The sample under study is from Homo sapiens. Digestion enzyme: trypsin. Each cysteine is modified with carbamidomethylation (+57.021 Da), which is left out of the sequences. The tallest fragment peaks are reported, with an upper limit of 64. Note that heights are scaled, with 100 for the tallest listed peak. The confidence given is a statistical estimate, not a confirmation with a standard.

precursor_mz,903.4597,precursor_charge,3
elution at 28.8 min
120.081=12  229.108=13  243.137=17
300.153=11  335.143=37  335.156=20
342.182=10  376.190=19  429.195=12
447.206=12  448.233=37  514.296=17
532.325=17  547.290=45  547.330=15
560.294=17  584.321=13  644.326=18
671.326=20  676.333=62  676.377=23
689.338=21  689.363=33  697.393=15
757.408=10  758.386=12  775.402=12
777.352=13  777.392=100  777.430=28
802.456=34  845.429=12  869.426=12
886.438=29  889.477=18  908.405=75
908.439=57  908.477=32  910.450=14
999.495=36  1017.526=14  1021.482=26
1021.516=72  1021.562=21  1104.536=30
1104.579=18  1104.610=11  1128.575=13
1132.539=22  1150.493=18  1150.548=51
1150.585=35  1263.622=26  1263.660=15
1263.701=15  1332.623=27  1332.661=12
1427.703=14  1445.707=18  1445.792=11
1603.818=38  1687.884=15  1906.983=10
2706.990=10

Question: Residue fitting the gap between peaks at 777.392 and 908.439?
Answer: That is a gap of 131.047, so it matches methionine (M) (residue mass 131.040).

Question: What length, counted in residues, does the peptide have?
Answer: The peptide is 23 residues long.

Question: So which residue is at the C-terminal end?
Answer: It is arginine (R).

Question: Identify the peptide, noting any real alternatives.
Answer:
1) FLDALELSQSPMLLELMTEVLCR	0.99

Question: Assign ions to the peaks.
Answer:
777.39,y6
1021.52,y8
676.33,y5
908.44,y7
1150.55,y9
448.23,y3
999.50,b9-H2O
1104.54,b10
1132.54,y9-H2O
689.34,b6
335.16,y2
376.19,b3
1445.71,b13
889.48,b8
1687.88,b15
1263.66,y10
697.39,int(PMLLEL)
1017.53,b9
1427.70,b13-H2O
910.45,y15++
429.20,int(DALE)
1332.66,b12
120.08,imm F
300.15,int(LDA)
342.18,int(PML)